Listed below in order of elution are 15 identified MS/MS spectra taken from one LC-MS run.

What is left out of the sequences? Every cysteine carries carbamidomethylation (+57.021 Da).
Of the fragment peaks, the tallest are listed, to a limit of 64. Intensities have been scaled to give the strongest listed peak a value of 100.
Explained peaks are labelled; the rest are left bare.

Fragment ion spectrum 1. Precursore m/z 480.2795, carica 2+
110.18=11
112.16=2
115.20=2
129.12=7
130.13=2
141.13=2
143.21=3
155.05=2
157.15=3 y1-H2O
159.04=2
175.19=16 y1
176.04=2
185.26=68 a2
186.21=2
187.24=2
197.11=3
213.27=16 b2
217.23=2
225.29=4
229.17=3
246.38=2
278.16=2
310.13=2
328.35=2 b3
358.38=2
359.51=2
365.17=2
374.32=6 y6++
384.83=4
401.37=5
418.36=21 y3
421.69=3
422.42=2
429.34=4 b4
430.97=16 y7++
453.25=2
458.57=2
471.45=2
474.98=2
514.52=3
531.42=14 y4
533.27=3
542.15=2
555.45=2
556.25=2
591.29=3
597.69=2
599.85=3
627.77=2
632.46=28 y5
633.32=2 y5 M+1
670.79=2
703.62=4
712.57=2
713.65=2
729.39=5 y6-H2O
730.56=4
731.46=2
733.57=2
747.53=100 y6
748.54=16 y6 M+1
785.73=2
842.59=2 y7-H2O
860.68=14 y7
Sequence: VIDTLKDR - 99%
Cleavages seen: 6 of 7; Protein: Exopolyphosphatase (DR_A0185, Q9RYW9)

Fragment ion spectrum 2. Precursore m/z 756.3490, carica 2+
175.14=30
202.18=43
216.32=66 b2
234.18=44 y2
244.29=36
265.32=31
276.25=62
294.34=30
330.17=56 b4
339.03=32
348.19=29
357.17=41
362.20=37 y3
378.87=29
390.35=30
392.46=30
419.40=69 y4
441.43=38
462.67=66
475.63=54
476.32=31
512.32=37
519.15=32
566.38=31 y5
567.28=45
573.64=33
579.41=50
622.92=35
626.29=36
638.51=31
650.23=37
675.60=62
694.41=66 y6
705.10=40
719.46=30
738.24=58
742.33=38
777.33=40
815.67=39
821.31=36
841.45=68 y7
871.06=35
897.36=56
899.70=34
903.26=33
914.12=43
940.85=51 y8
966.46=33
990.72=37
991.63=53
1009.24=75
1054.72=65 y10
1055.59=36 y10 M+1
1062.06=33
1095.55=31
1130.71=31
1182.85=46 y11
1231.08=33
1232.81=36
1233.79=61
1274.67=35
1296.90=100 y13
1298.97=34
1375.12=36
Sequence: SQGGQGGVM(+15.99)QFGQSK - 99%
Cleavages seen: 10 of 14; Protein: ATP-dependent zinc metalloprotease FtsH (ftsH, Q9RYM2)

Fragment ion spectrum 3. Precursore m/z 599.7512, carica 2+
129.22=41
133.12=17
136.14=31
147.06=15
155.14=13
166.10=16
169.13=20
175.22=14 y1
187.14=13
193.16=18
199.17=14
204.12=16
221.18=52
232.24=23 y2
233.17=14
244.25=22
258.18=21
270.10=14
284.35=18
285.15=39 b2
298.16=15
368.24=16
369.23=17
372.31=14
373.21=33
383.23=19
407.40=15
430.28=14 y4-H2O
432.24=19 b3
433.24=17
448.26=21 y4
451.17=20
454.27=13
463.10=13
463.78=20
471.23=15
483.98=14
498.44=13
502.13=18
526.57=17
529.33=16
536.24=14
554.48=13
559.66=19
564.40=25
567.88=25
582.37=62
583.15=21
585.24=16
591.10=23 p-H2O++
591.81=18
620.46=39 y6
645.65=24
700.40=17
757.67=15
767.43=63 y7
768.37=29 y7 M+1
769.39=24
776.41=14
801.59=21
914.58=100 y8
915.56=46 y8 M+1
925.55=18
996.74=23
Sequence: M(+15.99)HFFGDSEGR - 99%
Cleavages seen: 6 of 9

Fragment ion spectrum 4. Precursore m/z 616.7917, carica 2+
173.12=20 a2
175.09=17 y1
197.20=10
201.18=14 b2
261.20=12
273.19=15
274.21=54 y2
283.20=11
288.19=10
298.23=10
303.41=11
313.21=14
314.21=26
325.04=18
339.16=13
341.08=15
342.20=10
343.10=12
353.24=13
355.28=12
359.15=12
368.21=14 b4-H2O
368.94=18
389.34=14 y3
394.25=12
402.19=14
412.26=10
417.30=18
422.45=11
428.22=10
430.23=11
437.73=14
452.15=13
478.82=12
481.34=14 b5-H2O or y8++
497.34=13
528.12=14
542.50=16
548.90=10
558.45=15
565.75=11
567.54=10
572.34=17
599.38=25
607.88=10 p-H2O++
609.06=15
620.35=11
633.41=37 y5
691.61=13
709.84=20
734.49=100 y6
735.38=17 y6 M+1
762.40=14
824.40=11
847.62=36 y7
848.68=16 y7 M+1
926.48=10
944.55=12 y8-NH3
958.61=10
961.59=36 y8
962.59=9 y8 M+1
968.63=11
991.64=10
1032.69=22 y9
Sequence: EAANLTEDDVR - 99%
Cleavages seen: 8 of 10; Protein: Zinc metallopeptidase (DR_2596, Q9RR98)

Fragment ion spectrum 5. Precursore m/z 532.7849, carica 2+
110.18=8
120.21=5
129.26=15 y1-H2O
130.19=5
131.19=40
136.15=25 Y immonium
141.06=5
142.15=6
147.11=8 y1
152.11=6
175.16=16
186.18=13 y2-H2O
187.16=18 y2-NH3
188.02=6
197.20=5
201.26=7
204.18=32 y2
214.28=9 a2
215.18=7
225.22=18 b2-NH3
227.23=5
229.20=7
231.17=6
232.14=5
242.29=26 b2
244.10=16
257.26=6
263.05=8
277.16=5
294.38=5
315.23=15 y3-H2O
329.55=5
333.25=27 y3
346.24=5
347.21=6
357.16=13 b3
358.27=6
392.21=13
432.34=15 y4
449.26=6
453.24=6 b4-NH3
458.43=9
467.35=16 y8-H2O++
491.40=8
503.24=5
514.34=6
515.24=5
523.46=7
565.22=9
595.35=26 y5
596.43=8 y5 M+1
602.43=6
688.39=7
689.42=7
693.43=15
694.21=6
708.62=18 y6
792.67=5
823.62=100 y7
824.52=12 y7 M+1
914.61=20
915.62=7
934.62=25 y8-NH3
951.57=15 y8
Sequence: LQDIYVEGK - 99%
Cleavages seen: 8 of 8; Protein: Elongation factor P (efp, Q9RY32)

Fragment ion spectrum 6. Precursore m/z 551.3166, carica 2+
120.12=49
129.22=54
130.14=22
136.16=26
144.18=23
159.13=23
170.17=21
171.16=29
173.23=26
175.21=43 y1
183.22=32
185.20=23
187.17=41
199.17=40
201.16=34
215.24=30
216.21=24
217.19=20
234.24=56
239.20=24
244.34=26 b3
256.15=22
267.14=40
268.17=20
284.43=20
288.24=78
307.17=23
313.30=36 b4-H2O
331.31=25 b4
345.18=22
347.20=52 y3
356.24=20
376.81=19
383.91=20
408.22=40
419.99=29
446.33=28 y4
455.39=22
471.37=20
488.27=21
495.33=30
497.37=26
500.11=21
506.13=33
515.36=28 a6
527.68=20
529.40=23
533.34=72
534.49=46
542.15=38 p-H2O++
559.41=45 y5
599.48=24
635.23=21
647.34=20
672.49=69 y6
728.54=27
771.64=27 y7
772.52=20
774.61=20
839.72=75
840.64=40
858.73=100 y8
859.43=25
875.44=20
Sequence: SGVSVLLVGDR - 99%
Cleavages seen: 7 of 10; Protein: Phosphate acyltransferase (plsX, Q46578)

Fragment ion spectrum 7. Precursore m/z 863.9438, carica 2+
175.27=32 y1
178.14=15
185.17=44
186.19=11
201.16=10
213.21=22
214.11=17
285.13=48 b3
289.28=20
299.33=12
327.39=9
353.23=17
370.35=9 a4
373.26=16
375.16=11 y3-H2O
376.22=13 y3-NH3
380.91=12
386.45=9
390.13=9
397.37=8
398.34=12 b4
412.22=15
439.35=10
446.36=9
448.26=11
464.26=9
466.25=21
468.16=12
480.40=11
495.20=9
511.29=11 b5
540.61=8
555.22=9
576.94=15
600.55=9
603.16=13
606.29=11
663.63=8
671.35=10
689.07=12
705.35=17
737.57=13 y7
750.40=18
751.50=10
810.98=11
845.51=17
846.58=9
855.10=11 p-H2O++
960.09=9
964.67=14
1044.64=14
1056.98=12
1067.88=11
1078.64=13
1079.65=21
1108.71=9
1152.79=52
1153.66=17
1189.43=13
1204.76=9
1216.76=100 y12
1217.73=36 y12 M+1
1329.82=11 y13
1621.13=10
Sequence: VNAIIPGPIDGTEGM(+15.99)AR - 90%
Cleavages seen: 5 of 16; Protein: Oxidoreductase, short-chain dehydrogenase/reductase family (DR_0113, Q9RY38)

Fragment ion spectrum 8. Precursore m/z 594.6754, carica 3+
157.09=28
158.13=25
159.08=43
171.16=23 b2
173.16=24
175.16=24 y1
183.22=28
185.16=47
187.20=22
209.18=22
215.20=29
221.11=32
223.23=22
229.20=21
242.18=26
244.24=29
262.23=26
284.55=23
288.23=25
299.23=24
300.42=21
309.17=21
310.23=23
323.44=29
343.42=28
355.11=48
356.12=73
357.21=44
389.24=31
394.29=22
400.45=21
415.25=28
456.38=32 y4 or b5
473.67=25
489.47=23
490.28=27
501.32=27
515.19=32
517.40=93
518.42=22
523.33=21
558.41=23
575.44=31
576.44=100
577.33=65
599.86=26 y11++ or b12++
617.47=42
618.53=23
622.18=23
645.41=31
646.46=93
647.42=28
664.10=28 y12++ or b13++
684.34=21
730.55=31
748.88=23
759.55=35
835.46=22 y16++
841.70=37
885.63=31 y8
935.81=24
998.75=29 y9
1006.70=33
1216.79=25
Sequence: LGDAVQVTISDVKPLAR - 90%
Cleavages seen: 5 of 16; Protein: Ribonuclease R (rnr, Q9RXG0)

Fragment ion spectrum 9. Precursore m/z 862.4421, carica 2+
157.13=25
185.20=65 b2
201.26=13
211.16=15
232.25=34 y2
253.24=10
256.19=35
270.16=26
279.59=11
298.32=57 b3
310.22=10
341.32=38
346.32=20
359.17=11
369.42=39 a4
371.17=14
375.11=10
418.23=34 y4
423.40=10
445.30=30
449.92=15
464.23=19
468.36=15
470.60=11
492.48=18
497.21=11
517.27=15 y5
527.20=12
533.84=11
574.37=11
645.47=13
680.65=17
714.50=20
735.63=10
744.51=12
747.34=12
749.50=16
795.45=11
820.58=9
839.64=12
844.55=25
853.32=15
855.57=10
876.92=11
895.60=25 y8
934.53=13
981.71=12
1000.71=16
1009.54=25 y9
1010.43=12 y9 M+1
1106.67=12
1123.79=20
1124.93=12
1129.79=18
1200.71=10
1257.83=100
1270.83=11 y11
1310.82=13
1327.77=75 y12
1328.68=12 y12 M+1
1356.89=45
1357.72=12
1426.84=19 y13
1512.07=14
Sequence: LALVGFNNSQYVADGR - 99%
Cleavages seen: 9 of 15; Protein: Uncharacterized protein (DR_2527, Q9RRG5)

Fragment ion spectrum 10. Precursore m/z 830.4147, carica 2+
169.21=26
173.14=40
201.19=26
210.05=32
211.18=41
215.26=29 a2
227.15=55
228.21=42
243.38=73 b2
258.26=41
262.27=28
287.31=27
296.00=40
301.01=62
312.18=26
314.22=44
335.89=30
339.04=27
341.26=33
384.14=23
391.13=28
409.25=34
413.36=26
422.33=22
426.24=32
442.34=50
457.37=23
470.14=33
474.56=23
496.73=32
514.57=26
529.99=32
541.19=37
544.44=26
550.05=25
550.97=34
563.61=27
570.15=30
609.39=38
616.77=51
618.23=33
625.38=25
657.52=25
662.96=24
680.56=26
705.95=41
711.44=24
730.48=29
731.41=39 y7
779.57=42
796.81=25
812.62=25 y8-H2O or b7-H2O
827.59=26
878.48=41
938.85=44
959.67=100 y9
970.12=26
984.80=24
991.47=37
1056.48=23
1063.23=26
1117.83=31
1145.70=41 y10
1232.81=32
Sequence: EITGNWEVDGLAVEK - 90%
Cleavages seen: 4 of 14; Protein: Uncharacterized protein (DR_2310, Q9RS17)

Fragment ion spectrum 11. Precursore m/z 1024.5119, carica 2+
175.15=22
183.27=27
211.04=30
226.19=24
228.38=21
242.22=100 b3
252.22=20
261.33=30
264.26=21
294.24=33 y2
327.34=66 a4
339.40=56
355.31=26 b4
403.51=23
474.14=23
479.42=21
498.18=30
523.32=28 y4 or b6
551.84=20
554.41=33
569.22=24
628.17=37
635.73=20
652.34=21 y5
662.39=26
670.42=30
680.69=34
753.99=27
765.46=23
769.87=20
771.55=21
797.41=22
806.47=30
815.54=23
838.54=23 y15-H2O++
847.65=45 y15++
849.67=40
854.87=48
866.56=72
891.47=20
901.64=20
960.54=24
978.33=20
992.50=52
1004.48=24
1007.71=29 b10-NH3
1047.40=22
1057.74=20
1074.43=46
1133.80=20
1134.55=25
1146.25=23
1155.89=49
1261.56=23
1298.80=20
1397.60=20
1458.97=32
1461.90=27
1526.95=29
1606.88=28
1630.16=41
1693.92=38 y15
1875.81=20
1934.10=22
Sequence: LGAIPAPIQYPM(+15.99)GAENDFK - 90%
Cleavages seen: 4 of 18; Protein: Elongation factor G (fusA, Q9RXK5)

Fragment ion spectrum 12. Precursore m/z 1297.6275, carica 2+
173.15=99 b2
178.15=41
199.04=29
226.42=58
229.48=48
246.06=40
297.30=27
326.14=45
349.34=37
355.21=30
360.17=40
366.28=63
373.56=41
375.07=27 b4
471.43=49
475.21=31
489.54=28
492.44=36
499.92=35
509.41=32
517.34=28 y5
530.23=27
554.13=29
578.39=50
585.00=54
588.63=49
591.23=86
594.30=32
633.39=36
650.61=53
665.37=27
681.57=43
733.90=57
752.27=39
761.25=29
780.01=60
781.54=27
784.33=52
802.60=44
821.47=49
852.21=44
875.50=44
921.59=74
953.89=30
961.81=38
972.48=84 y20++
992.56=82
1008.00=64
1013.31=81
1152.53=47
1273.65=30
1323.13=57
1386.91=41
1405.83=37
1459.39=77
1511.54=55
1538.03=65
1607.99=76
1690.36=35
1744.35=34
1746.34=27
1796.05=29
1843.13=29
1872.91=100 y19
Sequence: TASDIYAPASGTITAVNDELSGSPEK - 90%
Cleavages seen: 5 of 25; Protein: Glycine cleavage system H protein (gcvH, Q9RTF3)

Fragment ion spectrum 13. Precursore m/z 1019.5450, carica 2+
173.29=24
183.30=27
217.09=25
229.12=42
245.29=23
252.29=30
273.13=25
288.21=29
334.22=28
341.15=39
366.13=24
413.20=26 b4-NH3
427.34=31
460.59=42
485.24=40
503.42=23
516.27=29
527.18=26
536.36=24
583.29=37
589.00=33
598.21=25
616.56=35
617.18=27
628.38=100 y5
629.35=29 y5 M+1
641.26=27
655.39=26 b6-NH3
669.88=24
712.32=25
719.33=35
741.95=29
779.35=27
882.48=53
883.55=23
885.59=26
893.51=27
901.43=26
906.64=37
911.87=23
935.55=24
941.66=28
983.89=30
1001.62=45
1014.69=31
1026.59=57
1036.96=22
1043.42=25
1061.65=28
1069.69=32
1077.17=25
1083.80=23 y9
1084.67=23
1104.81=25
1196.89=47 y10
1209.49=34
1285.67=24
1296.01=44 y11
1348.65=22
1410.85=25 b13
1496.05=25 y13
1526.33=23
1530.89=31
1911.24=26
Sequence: KGDEIEAVILNIDPVEQR - 90%
Cleavages seen: 5 of 17; Protein: Small ribosomal subunit protein bS1 (DR_1983, Q9RSY6)

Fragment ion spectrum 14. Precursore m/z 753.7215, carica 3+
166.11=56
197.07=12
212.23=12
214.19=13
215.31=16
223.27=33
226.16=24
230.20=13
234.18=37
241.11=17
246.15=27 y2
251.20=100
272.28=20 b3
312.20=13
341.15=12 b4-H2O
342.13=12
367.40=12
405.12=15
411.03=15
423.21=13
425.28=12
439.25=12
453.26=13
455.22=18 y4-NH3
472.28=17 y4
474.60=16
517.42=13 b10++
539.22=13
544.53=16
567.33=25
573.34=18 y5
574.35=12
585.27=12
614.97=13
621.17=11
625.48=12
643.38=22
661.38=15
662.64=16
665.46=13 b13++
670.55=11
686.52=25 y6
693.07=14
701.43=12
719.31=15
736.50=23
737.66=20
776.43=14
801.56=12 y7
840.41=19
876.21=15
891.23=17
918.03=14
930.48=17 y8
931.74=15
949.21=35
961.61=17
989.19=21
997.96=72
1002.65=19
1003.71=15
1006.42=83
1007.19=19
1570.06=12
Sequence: TAVSYLGLLDPQAEDITPEAR - 90%
Cleavages seen: 8 of 20; Protein: Citrate synthase (gltA, Q9RWB2)

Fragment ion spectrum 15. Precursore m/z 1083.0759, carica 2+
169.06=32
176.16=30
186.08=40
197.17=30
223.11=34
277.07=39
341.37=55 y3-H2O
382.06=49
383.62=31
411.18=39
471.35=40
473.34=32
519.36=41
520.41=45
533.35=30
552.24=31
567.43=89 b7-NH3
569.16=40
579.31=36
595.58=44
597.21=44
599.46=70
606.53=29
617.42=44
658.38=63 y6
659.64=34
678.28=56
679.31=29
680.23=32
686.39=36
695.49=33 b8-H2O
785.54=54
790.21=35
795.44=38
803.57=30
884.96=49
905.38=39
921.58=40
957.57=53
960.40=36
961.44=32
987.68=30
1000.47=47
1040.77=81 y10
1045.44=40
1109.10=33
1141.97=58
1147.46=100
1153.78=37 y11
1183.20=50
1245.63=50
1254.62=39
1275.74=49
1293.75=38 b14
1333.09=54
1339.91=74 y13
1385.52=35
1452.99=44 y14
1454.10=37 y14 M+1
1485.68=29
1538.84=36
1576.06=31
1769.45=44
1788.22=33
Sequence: GAAQANAELGELPADVADLIVK - 90%
Cleavages seen: 6 of 21; Protein: Fumarate hydratase class II (fumC, Q9RR70)

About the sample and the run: Protease: trypsin. Spectra were acquired by HCD fragmentation. Fragment m/z values are accurate only to about 0.5.